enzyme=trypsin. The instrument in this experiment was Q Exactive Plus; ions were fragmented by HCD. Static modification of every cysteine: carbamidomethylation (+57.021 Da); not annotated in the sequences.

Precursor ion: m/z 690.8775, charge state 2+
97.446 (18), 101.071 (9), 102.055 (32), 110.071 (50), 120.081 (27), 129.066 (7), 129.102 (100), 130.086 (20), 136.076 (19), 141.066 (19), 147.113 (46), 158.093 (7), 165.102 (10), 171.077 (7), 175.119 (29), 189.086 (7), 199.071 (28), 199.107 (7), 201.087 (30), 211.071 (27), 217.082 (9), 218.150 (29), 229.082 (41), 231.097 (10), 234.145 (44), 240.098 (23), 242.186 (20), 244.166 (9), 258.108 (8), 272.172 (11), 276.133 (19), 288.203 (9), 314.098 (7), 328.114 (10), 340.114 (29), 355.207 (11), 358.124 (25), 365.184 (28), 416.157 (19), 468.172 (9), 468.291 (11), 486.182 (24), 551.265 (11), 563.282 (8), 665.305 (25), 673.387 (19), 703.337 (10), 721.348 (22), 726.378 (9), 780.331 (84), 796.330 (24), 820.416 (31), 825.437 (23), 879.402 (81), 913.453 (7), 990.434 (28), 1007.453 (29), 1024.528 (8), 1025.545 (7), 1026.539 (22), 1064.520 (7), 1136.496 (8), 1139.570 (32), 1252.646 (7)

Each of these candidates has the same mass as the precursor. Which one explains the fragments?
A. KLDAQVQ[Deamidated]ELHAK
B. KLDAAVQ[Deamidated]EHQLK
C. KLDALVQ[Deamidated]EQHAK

Select A (KLDAQVQ[Deamidated]ELHAK).

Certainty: 0.98
Peak labels:
Q immonium 101.071
E immonium 102.055
H immonium 110.071
y1-18 129.102
y1-17 130.086
y1 147.113
y2 218.150
b2 242.186
y3 355.207
y4 468.291
y6 726.378
y7 825.437
b8 913.453
y9 1024.528
b9 1026.539
y10 1139.570
y11 1252.646